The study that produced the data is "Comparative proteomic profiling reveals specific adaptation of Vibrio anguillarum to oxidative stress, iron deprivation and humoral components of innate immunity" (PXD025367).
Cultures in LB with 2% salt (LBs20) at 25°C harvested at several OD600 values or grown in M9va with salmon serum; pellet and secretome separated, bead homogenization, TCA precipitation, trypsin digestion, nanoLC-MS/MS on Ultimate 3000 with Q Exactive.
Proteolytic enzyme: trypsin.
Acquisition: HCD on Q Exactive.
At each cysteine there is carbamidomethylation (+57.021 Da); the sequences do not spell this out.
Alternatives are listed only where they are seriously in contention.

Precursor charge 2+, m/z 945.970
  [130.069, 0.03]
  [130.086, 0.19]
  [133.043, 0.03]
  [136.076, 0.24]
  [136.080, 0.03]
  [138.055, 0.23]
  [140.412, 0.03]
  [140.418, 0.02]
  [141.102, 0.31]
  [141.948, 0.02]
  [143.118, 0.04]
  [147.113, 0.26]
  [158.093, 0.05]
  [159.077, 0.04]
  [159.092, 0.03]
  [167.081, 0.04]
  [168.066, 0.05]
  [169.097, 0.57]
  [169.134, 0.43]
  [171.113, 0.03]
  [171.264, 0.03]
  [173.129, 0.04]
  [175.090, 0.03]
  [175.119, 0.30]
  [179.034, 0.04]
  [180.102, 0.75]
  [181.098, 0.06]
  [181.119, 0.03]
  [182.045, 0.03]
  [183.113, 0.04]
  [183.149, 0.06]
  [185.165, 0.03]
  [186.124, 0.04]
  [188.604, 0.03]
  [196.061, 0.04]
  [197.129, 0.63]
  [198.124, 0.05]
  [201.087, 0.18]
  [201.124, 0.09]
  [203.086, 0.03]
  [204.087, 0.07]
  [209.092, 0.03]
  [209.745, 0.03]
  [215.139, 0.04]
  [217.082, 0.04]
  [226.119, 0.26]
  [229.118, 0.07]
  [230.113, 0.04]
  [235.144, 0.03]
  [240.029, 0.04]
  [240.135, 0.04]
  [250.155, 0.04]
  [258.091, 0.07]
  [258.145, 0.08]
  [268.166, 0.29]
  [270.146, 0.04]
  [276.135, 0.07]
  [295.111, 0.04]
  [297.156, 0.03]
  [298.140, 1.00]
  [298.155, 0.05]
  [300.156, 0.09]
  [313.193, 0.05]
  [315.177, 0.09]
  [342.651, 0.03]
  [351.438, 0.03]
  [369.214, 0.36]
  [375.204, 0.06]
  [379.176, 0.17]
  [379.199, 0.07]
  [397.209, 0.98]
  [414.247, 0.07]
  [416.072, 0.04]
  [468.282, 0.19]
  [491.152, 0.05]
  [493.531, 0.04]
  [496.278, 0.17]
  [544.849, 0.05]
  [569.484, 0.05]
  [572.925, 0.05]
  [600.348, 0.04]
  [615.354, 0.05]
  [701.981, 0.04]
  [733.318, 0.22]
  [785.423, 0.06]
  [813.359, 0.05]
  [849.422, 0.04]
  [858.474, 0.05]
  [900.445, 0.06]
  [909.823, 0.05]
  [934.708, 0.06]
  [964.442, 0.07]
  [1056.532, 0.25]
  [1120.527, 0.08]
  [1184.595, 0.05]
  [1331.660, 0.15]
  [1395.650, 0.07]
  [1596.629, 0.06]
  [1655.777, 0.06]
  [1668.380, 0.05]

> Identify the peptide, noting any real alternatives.
VPAEVFQGVDEIEVGM(+15.99)R - 99%

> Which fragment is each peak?
158.093  y1-NH3
169.134  a2
175.119  y1
197.129  b2
250.155  b3-H2O
268.166  b3
298.140  int PAE
300.156  int AEV
315.177  y3-CH4SO
369.214  a4
375.204  int VFQ
379.176  y3
379.199  b4-H2O
397.209  b4
414.247  y4-CH4SO
468.282  a5
496.278  b5
849.422  y7
900.445  y8-CH4SO
964.442  y8
1056.532  y10-CH4SO
1120.527  y10
1184.595  y11-CH4SO
1331.660  y12-CH4SO
1395.650  y12

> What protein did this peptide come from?
Peptidyl-prolyl cis-trans isomerase (slyD, A0A191W6Q6), residues 79 to 95; the same sequence is also encoded elsewhere (other genes: 1).

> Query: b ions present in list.
b2, b3, b4 and b5.

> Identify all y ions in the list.
y1, y3, y7, y8, y10 and y12.

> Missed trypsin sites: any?
There are none.